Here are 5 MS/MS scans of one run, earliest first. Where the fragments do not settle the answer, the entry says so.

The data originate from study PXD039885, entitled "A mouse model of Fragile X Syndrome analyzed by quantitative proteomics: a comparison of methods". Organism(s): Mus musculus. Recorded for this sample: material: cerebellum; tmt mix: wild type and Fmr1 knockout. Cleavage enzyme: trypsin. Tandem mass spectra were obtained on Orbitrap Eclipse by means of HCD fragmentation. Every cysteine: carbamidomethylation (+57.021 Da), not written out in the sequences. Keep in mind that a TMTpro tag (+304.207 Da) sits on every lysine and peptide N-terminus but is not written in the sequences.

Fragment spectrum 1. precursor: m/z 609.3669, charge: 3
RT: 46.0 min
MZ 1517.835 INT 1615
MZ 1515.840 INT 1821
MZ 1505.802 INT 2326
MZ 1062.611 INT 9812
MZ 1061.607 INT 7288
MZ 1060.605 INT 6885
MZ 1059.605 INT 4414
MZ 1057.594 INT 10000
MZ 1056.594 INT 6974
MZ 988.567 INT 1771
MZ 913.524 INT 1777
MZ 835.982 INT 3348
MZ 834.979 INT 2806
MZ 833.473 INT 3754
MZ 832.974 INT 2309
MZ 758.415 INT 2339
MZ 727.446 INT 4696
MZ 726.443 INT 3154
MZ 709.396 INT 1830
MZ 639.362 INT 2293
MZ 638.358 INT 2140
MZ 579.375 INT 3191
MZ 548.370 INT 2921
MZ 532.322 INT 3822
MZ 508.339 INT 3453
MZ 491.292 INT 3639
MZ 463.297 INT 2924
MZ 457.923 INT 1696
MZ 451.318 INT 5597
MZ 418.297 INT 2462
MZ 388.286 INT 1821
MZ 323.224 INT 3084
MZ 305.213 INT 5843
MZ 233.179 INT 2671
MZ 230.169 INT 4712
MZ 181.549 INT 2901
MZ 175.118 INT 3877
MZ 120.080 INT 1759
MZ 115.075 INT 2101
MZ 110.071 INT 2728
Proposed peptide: LSMKPEPLFR
Assignment confidence: more likely than not
Other candidates: none close
Explained peaks: y1 (175.118), y4 (532.322), y6 (758.415), b1 (418.297), immonium F (120.080), cleaved tag (305.213)

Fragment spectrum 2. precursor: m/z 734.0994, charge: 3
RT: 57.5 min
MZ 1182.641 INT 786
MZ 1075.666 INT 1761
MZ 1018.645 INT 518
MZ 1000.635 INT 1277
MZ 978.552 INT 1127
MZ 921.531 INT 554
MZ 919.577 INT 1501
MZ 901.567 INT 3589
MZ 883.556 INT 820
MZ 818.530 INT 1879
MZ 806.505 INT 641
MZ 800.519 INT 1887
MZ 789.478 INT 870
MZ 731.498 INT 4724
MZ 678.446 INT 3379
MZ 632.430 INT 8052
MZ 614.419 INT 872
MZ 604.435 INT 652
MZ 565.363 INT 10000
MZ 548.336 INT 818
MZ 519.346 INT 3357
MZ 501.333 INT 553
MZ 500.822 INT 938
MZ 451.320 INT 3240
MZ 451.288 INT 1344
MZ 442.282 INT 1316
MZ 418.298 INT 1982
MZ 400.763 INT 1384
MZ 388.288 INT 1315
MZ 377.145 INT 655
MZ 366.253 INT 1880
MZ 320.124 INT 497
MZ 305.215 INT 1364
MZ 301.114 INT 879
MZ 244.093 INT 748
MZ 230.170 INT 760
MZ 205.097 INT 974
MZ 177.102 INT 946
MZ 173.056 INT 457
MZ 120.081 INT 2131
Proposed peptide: LTIVSTVGFGDQINK
Assignment confidence: almost certain
Other candidates: none close
Explained peaks: y1 (451.320), y2 (565.363), y3 (678.446), y4 (806.505), y5 (921.531), y6 (978.552), y8 (1182.641), b1 (418.298), b2 (519.346), b3 (632.430), b4 (731.498), b5 (818.530), b6 (919.577), b7 (1018.645), b8 (1075.666), y2-NH3 (548.336), y4-NH3 (789.478), b2-H2O (501.333), b3-H2O (614.419), b5-H2O (800.519), b6-H2O (901.567), b7-H2O (1000.635), a3 (604.435), internal GD (173.056), internal GF-CO (177.102), internal GF (205.097), internal DQ (244.093), internal GDQ (301.114), internal FGD (320.124), internal GFGD (377.145), immonium F (120.081), cleaved tag (305.215)

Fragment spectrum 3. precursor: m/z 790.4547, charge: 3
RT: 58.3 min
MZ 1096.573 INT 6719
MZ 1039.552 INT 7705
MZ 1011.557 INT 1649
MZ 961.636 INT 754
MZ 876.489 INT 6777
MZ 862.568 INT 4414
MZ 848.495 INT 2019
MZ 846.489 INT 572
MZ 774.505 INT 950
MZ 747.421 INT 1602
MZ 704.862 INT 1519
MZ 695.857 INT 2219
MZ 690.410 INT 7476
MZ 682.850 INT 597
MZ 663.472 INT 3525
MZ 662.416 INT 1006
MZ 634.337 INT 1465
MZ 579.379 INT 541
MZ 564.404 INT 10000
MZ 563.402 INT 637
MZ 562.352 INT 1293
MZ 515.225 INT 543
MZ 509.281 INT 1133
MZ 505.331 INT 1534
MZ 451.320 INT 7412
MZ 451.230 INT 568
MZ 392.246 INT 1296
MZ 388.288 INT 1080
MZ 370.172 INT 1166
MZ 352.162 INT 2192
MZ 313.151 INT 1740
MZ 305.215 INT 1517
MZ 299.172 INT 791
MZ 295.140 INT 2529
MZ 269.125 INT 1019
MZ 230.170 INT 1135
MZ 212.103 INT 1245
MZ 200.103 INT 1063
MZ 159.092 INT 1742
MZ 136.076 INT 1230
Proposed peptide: SIGQWYGPNTVAQVLK
Assignment confidence: almost certain
Other candidates: none close
Explained peaks: y1 (451.320), y2 (564.404), y3 (663.472), y5 (862.568), y6 (961.636), b1 (392.246), b2 (505.331), b3 (562.352), b4 (690.410), b5 (876.489), b6 (1039.552), b7 (1096.573), y4-NH3 (774.505), a4 (662.416), a5 (848.495), a6 (1011.557), internal AQ (200.103), internal PN (212.103), internal GPN (269.125), internal PNT-H2O (295.140), internal IGQ (299.172), internal PNT (313.151), internal GPNT (370.172), immonium Y (136.076), immonium W (159.092), cleaved tag (305.215)

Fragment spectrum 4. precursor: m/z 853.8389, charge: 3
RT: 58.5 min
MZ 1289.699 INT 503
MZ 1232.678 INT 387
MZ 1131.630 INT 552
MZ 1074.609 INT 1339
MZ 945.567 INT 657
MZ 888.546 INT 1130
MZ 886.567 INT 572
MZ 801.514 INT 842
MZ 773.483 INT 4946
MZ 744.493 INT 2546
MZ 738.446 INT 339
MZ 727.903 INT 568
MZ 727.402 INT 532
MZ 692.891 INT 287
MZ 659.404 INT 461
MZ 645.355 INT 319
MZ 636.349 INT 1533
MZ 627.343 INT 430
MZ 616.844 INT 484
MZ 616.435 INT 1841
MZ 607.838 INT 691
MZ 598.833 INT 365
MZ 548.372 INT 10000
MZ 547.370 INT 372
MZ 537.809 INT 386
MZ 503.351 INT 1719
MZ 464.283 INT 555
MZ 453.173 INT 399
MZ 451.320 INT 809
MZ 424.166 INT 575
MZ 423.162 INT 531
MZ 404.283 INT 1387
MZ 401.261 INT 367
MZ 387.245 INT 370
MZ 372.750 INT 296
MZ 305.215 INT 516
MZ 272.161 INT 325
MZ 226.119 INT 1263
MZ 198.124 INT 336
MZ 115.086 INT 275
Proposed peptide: VVLQGSGEGTGLSALLPQPK
Assignment confidence: almost certain
Other candidates: none close
Explained peaks: y1 (451.320), y2 (548.372), y4 (773.483), y4++ (387.245), y5 (886.567), b1 (404.283), b2 (503.351), b3 (616.435), b4 (744.493), b5 (801.514), b6 (888.546), b7 (945.567), b8 (1074.609), b9 (1131.630), b10 (1232.678), b11 (1289.699), y3-NH3 (659.404), internal PQ-CO (198.124), internal PQ (226.119), internal TGL (272.161), cleaved tag (305.215)

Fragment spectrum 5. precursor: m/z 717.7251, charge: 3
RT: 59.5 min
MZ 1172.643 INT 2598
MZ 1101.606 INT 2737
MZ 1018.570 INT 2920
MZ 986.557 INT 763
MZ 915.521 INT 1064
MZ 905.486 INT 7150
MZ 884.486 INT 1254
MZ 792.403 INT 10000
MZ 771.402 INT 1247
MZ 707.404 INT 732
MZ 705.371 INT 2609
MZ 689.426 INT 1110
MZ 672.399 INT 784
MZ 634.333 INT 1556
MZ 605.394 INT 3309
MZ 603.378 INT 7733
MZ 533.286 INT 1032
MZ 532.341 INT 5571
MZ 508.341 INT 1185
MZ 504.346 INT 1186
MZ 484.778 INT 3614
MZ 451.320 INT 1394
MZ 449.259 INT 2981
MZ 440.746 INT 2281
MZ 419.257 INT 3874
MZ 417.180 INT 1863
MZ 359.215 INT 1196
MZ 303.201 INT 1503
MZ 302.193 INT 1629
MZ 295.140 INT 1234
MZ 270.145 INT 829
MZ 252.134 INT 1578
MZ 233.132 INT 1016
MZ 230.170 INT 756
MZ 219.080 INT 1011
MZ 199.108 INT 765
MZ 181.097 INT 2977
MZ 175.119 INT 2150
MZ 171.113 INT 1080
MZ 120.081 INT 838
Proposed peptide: NIANPTAM[Oxidation]LLSATNMLR
Assignment confidence: almost certain
Other candidates: none close
Explained peaks: y1 (175.119), y4 (533.286), y5 (634.333), y6 (705.371), y7 (792.403), y8 (905.486), y9 (1018.570), b1 (419.257), b2 (532.341), b3 (603.378), b6 (915.521), b7 (986.557), y10-CH4SO (1101.606), y11-CH4SO (1172.643), a2 (504.346), internal PT-CO (171.113), internal PT-H2O (181.097), internal PT (199.108), internal AM[Oxidation] (219.080), internal PTA-H2O (252.134), internal PTA (270.145), internal PTAM[Oxidation] (417.180)